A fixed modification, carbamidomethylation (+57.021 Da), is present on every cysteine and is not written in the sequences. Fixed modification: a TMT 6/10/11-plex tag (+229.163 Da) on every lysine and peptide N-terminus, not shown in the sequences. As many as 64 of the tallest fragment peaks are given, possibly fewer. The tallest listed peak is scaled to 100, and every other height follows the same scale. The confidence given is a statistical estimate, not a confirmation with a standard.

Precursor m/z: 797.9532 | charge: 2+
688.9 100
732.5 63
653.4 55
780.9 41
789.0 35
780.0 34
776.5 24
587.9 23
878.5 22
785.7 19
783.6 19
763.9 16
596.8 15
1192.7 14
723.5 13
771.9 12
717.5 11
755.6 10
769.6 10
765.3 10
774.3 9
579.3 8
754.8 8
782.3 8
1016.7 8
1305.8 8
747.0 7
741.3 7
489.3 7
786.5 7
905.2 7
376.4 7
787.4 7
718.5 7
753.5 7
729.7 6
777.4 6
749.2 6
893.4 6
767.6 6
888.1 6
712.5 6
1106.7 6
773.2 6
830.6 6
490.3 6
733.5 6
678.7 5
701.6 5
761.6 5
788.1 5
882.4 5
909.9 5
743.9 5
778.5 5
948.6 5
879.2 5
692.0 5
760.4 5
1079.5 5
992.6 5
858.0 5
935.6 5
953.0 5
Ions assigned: p-H2O++ 789.0; b(5) 878.5; b(9) 1192.7; y(8) 717.5; b(4) 765.3; b(3) 579.3; y(10) 1016.7; b(10) 1305.8; y(9) 830.6; b(8) 1079.5; b(7) 992.6; b(6) 935.6
Peptide: YSVWIGGSILASL
Assignment confidence: 90%
Also possible: none
Error: -3.2 ppm
Share of listed intensity explained: 17%
Order not shown by the fragments: Y1-V3, A11-L13

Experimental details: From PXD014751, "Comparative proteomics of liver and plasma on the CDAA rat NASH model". Sample from Rattus norvegicus. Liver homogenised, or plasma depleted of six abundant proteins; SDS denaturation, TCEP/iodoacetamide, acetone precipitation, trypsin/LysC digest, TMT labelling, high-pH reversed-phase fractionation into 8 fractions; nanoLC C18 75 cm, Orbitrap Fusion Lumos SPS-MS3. Conditions of this sample: strain: Han Wistar (RjHan:WI); time: 12 weeks on diet; diet: CDAA and CSAA animals mixed in one TMT plex. Protein cleavage by trypsin. Setup: Orbitrap Fusion Lumos, CID. Fragments were measured at unit resolution, so match them within 0.5 m/z.